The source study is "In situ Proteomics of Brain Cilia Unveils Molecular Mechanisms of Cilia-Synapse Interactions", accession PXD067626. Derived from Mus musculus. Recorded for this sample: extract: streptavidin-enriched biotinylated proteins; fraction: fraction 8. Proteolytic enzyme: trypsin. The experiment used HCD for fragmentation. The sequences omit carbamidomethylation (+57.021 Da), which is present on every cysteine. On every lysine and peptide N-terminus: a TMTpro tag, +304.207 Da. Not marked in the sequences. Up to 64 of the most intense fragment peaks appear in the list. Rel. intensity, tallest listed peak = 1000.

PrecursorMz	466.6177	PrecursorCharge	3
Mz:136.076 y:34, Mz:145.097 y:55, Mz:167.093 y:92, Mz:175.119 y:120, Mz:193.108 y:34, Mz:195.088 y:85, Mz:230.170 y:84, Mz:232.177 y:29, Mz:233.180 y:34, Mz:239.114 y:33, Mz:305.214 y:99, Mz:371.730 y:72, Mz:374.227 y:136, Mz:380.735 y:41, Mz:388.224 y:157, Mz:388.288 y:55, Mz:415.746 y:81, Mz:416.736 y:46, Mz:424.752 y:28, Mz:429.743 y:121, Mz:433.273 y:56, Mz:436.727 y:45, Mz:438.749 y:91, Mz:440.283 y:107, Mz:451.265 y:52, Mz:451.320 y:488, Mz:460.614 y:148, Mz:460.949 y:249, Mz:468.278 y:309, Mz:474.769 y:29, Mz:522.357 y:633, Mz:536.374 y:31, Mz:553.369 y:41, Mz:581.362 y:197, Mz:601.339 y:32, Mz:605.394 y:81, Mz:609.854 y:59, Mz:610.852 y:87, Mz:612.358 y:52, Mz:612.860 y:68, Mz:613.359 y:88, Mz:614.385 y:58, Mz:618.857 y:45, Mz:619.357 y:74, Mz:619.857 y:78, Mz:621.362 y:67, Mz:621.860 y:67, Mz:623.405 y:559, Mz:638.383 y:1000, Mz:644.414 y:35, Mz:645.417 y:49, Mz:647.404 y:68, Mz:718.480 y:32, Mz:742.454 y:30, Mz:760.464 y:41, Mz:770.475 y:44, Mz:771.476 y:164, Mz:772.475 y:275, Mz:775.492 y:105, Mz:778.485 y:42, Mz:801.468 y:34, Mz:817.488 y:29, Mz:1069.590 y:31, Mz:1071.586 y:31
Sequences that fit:
#1 YLGHTAK - confident
Mods: only the fixed ones
Formula: C52[13C]14H106N12[15N]4O16
Monoisotopic mass: 1396.8324 Da
Precursor mass error: -0.8 ppm
Explained intensity: 65%
Bond coverage: 6 of 6
Protein's organism: Mus musculus
Specificity: one end was not made by the enzyme
Order taken from the database: none
What each peak is:
Mz:136.076 y:34 ann:imm. Y, Mz:145.097 y:55 ann:?, Mz:167.093 y:92 ann:int. GH-28, Mz:175.119 y:120 ann:?, Mz:193.108 y:34 ann:?, Mz:195.088 y:85 ann:int. GH, Mz:230.170 y:84 ann:?, Mz:232.177 y:29 ann:?, Mz:233.180 y:34 ann:?, Mz:239.114 y:33 ann:int. HT, Mz:305.214 y:99 ann:tag ion, Mz:371.730 y:72 ann:y4-18^2, Mz:374.227 y:136 ann:?, Mz:380.735 y:41 ann:y4^2, Mz:388.224 y:157 ann:b4^2, Mz:388.288 y:55 ann:?, Mz:415.746 y:81 ann:?, Mz:416.736 y:46 ann:?, Mz:424.752 y:28 ann:?, Mz:429.743 y:121 ann:b5-18^2, Mz:433.273 y:56 ann:?, Mz:436.727 y:45 ann:?, Mz:438.749 y:91 ann:b5^2, Mz:440.283 y:107 ann:a1, Mz:451.265 y:52 ann:?, Mz:451.320 y:488 ann:y1, Mz:460.614 y:148 ann:precursor-18^3, Mz:460.949 y:249 ann:precursor-18^3 iso1, Mz:468.278 y:309 ann:b1, Mz:474.769 y:29 ann:?, Mz:522.357 y:633 ann:y2, Mz:536.374 y:31 ann:?, Mz:553.369 y:41 ann:a2, Mz:581.362 y:197 ann:b2, Mz:601.339 y:32 ann:?, Mz:605.394 y:81 ann:y3-18, Mz:609.854 y:59 ann:?, Mz:610.852 y:87 ann:?, Mz:612.358 y:52 ann:?, Mz:612.860 y:68 ann:?, Mz:613.359 y:88 ann:?, Mz:614.385 y:58 ann:?, Mz:618.857 y:45 ann:?, Mz:619.357 y:74 ann:?, Mz:619.857 y:78 ann:?, Mz:621.362 y:67 ann:?, Mz:621.860 y:67 ann:?, Mz:623.405 y:559 ann:y3, Mz:638.383 y:1000 ann:b3, Mz:644.414 y:35 ann:?, Mz:645.417 y:49 ann:?, Mz:647.404 y:68 ann:?, Mz:718.480 y:32 ann:?, Mz:742.454 y:30 ann:y4-18, Mz:760.464 y:41 ann:y4, Mz:770.475 y:44 ann:?, Mz:771.476 y:164 ann:?, Mz:772.475 y:275 ann:?, Mz:775.492 y:105 ann:?, Mz:778.485 y:42 ann:?, Mz:801.468 y:34 ann:?, Mz:817.488 y:29 ann:y5, Mz:1069.590 y:31 ann:?, Mz:1071.586 y:31 ann:?